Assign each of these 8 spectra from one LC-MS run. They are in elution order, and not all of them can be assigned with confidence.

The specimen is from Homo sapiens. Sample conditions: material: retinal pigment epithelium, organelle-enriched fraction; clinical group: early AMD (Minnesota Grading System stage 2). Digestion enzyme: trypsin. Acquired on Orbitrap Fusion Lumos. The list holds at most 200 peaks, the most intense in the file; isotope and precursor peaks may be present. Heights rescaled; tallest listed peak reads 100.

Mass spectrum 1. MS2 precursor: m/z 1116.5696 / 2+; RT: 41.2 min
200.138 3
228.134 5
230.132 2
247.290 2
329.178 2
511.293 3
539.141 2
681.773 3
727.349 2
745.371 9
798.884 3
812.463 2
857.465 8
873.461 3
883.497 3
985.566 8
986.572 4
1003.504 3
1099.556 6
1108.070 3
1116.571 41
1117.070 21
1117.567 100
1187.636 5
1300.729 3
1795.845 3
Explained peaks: 857.47 [y7]; 985.57 [y8 +K]; 1187.64 [y10 +SD]; 1300.73 [y11 +I]; 228.13 [b2 +NL]; 329.18 [b3 +T]; 200.14 [a2]; 1108.07 [prec-NH3++]; 1116.57 [prec++]; 986.57 [y8 M+1]; 1117.07 [prec++ M+1]
Potential peptides:
  NLTSSSLNDISDKPEKDQLK | strong, 90%
Molecular formula: C93H158N26O37
Explained intensity: 41%
Measured neutral mass: 2231.125 Da

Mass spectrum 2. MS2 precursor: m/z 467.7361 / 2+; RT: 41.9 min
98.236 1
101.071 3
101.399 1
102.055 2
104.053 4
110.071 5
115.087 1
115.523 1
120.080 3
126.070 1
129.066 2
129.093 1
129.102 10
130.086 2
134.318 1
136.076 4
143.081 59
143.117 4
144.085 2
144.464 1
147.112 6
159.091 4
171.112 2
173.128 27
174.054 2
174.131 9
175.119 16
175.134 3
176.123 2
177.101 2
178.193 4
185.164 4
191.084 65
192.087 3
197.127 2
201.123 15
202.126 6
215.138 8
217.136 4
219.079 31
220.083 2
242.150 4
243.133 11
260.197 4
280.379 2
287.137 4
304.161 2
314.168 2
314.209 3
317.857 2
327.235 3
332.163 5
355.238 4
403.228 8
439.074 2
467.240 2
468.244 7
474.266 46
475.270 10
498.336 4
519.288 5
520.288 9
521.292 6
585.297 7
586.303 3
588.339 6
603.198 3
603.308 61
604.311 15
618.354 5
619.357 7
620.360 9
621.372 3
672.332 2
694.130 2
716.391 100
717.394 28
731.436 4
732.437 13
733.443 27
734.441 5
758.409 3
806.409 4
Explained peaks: 175.12 [y1 +R]; 304.16 [y2 +E]; 403.23 [y3 +V]; 474.27 [y4 +A]; 603.31 [y5 +E]; 716.39 [y6 +L]; 219.08 [b2 +SM]; 332.16 [b3 +L]; 287.14 [y2-NH3]; 585.30 [y5-H2O]; 191.08 [a2]; 143.12 [int AV-CO]; 171.11 [int AV]; 215.14 [int LE-CO]; 243.13 [int LE]; 314.17 [int LEA]; 102.06 [imm E]; 104.05 [imm M]; 176.12 [y1 M+1]; 192.09 [a2 M+1]; 220.08 [b2 M+1]; 475.27 [y4 M+1]; 586.30 [y5-H2O M+1]; 604.31 [y5 M+1]; 717.39 [y6 M+1]
Potential peptides:
  SMLEAVER | very strong, 99%
Molecular formula: C38H67N11O14S
Explained intensity: 57%
Measured neutral mass: 933.458 Da

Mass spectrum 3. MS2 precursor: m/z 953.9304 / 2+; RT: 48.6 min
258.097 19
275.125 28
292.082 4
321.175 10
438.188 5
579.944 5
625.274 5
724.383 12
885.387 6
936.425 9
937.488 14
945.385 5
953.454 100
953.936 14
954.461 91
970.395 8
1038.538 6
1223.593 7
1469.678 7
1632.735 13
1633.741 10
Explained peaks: 321.18 [y3 +SSK]; 937.49 [y8]; 1038.54 [y9 +T]; 1223.59 [y11 +GQ]; 1469.68 [y13 +MD]; 1632.74 [y14 +Y]; 885.39 [y15++ +H]; 275.13 [b2 +HH]; 438.19 [b3 +Y]; 970.40 [b8]; 953.94 [prec++]; 1633.74 [y14 M+1]
Potential peptides:
  HHYMDGQTPC[Carbamidomethyl]LFVSSK | strong, 90%
Molecular formula: C83H123N23O25S2
Explained intensity: 34%
Measured neutral mass: 1905.846 Da

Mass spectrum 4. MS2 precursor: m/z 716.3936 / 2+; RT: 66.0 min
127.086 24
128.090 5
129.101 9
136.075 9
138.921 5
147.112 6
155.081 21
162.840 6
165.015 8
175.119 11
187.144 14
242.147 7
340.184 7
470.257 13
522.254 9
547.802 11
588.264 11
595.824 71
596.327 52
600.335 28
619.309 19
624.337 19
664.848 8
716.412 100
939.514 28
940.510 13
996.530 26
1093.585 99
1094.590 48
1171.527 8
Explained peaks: 147.11 [y1 +K]; 600.34 [y6]; 939.51 [y9 +PEL]; 470.26 [y9++]; 996.53 [y10 +G]; 1093.59 [y11 +P]; 595.82 [y12++ +P]; 624.34 [y13++ +G]; 242.15 [b3 +LAG]; 129.10 [y1-H2O]; 127.09 [int GP-CO]; 155.08 [int GP]; 340.18 [int PEL]; 128.09 [int GP-CO M+1]; 596.33 [y12++ M+1]; 940.51 [y9 M+1]; 1094.59 [y11 M+1]
Potential peptides:
  LAGPPGPELPVAGEK | very strong, 99%
Molecular formula: C65H106N16O20
Explained intensity: 68%
Measured neutral mass: 1430.773 Da

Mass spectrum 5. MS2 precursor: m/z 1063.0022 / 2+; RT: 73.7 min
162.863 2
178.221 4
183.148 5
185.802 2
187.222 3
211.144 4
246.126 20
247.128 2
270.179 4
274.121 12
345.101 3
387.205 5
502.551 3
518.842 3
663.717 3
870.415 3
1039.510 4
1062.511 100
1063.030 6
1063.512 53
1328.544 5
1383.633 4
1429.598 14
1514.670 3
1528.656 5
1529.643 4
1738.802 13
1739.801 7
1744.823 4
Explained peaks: 1328.54 [y11]; 1429.60 [y12 +T]; 1528.66 [y13 +V]; 1738.80 [y15 +PL]; 274.12 [b2 +C[Carbamidomethyl]I]; 387.21 [b3 +L]; 246.13 [a2]; 183.15 [int LP-CO]; 211.14 [int LP]; 247.13 [a2 M+1]; 1739.80 [y15 M+1]
Potential peptides:
  C[Carbamidomethyl]ILPLVTSGDEEEEKDYK | strong, 90%
Molecular formula: C91H145N21O35S
Explained intensity: 31%
Measured neutral mass: 2123.990 Da

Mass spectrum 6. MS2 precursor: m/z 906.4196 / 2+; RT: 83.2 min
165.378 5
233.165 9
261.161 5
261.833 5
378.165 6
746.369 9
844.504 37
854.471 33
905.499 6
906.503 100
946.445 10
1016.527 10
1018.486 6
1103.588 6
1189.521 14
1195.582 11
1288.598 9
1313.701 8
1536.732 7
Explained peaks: 746.37 [y6]; 946.45 [y8 +AE]; 1189.52 [y10 +QD]; 1288.60 [y11 +V]; 1536.73 [y13 +TF]
Potential peptides:
  FQTFVQDAESNPLC[Carbamidomethyl]R | strong, 90%
Molecular formula: C78H118N22O26S
Explained intensity: 16%
Measured neutral mass: 1810.825 Da

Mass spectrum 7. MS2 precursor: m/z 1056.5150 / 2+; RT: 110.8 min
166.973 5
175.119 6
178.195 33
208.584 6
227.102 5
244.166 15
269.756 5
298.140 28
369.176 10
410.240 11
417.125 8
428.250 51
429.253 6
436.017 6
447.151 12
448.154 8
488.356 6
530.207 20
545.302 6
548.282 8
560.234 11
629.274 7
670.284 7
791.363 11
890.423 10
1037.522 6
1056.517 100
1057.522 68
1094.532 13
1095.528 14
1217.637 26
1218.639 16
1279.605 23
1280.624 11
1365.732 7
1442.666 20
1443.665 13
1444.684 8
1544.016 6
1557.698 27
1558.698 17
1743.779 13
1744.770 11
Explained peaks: nothing assigned
Potential peptides: unknown
Measured neutral mass: 2111.015 Da

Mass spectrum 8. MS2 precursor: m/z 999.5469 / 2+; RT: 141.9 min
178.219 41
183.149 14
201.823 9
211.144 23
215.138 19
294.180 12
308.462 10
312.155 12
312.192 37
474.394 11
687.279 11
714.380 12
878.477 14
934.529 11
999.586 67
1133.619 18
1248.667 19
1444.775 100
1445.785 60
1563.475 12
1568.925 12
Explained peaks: 934.53 [y8]; 1133.62 [y10 +QA]; 1248.67 [y11 +D]; 1444.78 [y13 +PV]; 878.48 [y16++ +PLT]; 714.38 [y13-NH3++]; 215.14 [a2]; 312.19 [a3]; 183.15 [int IP-CO]; 211.14 [int IP]; 312.16 [int PVD]; 1445.79 [y13 M+1]
Potential peptides:
  EIPLTPVDQAAFLSEVLR | strong, 90%
Molecular formula: C91H148N22O28
Explained intensity: 65%
Measured neutral mass: 1997.079 Da